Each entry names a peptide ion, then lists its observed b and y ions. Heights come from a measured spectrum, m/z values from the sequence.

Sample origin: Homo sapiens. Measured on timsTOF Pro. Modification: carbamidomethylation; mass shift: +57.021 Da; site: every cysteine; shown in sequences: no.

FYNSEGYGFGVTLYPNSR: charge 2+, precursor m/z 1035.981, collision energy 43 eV
- 473.247 , 75 [y4]
- 636.310 , 100 [y5]
- 641.257 , 25 [b5]
- 749.394 , 65 [y6]
- 861.341 , 36 [b7]
- 1006.532 , 55 [y9]
- 1153.600 , 97 [y10]

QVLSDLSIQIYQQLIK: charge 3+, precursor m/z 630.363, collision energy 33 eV
- 228.134 , 100 [b2]
- 373.281 , 60 [y3]
- 453.276 , 72 [y7++]
- 543.277 , 28 [b5]
- 629.398 , 31 [y5]
- 656.361 , 49 [b6]
- 743.393 , 46 [b7]
- 792.461 , 41 [y6]
- 831.477 , 40 [y14++]
- 856.477 , 45 [b8]
- 905.545 , 38 [y7]
- 1033.604 , 40 [y8]

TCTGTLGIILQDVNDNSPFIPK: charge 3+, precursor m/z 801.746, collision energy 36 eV
- 244.166 , 58 [y2]
- 459.240 , 69 [y8++]
- 521.202 , 100 [b5]
- 601.371 , 40 [y5]
- 634.286 , 44 [b6]
- 688.403 , 21 [y6]
- 691.308 , 62 [b7]
- 802.446 , 22 [y7]
- 804.392 , 35 [b8]
- 917.473 , 38 [y8]
- 917.476 , 73 [b9]
- 1030.560 , 31 [b10]
- 1031.516 , 37 [y9]
- 1071.576 , 57 [y20++]
- 1130.584 , 74 [y10]
- 1245.611 , 56 [y11]
- 1273.646 , 28 [b12]
- 1373.670 , 10 [y12]

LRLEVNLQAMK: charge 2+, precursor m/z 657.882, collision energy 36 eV
- 278.153 , 52 [y2]
- 349.190 , 72 [y3]
- 477.249 , 19 [y4]
- 512.319 , 69 [b4]
- 611.388 , 72 [b5]
- 704.376 , 78 [y6]
- 725.430 , 80 [b6]
- 803.444 , 100 [y7]
- 838.515 , 27 [b7]
- 966.573 , 70 [b8]
- 1037.610 , 57 [b9]
- 1045.571 , 59 [y9]
- 1168.651 , 41 [b10]

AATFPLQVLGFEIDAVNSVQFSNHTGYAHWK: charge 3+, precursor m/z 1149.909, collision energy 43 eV
- 391.198 , 98 [b4]
- 470.251 , 74 [y3]
- 729.393 , 34 [b7]
- 828.461 , 36 [b8]
- 941.545 , 52 [b9]
- 1145.635 , 100 [b11]
- 1254.091 , 35 [y22++]
- 1310.633 , 51 [y23++]
- 1424.196 , 27 [y25++]
- 1529.265 , 82 [y27++]

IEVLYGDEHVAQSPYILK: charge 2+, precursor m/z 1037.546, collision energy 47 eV
- 342.202 , 96 [b3]
- 455.286 , 63 [b4]
- 618.350 , 82 [b5]
- 633.397 , 89 [y5]
- 720.429 , 100 [y6]
- 848.488 , 77 [y7]
- 919.525 , 74 [y8]
- 1018.593 , 55 [y9]
- 1155.568 , 50 [b10]
- 1155.652 , 28 [y10]
- 1441.696 , 74 [b13]

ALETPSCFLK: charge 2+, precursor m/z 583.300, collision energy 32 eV
- 314.171 , 11 [b3]
- 415.219 , 48 [b4]
- 654.328 , 45 [y5]
- 751.381 , 100 [y6]
- 852.428 , 14 [y7]
- 981.471 , 32 [y8]

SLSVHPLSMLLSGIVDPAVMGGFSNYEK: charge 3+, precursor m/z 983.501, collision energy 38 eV
- 524.283 , 38 [b5]
- 533.292 , 75 [b10++]
- 633.350 , 57 [b12++]
- 640.294 , 27 [y5]
- 650.306 , 100 [y12++]
- 661.860 , 58 [b13++]
- 707.819 , 65 [y13++]
- 787.362 , 27 [y6]
- 844.384 , 30 [y7]
- 885.922 , 56 [y17++]
- 901.405 , 81 [y8]
- 909.495 , 62 [b18++]
- 952.492 , 27 [b9]
- 959.029 , 47 [b19++]
- 1024.550 , 61 [b20++]
- 1032.446 , 50 [y9]
- 1065.576 , 46 [b10]
- 1155.105 , 39 [b23++]
- 1178.660 , 30 [b11]
- 1202.551 , 13 [y11]
- 1299.604 , 47 [y12]
- 1322.714 , 16 [b13]
- 1414.631 , 30 [y13]
- 1435.798 , 46 [b14]
- 1513.699 , 22 [y14]
- 1649.893 , 67 [b16]